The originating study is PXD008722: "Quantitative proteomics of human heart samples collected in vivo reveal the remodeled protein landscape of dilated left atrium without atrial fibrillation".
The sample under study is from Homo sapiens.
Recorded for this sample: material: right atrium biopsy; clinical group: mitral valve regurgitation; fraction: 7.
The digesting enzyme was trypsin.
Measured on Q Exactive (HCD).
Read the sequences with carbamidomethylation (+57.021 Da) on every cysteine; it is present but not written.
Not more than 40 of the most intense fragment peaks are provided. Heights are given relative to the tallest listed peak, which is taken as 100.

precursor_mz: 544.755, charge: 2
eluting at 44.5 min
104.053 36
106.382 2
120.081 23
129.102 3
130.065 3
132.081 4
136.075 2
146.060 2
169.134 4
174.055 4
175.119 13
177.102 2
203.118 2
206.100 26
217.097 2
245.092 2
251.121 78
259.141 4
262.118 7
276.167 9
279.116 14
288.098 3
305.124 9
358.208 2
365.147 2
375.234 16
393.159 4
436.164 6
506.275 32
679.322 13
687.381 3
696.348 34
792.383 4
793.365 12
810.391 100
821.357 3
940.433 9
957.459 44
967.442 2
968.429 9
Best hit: MFNW[+3.9949]MVTR [0.90]
Modifications: oxidation to kynurenine on W4; Molecular formula: C48H73N13O12S2; Theoretical neutral mass: 1087.4943 Da; Measured neutral mass: 1087.495 Da
Peak identities:
m/z 104.053: imm. M
m/z 120.081: imm. F
m/z 175.119: y1
m/z 251.121: a2
m/z 259.141: y2-NH3
m/z 262.118: int(FN)
m/z 276.167: y2
m/z 279.116: b2
m/z 305.124: int(NW[+3.9949])
m/z 358.208: y3-NH3
m/z 375.234: y3
m/z 393.159: b3
m/z 436.164: int(NW[+3.9949]M)
m/z 506.275: y4
m/z 679.322: y5-NH3
m/z 696.348: y5
m/z 792.383: y6-H2O
m/z 793.365: y6-NH3
m/z 810.391: y6
m/z 940.433: y7-NH3
m/z 957.459: y7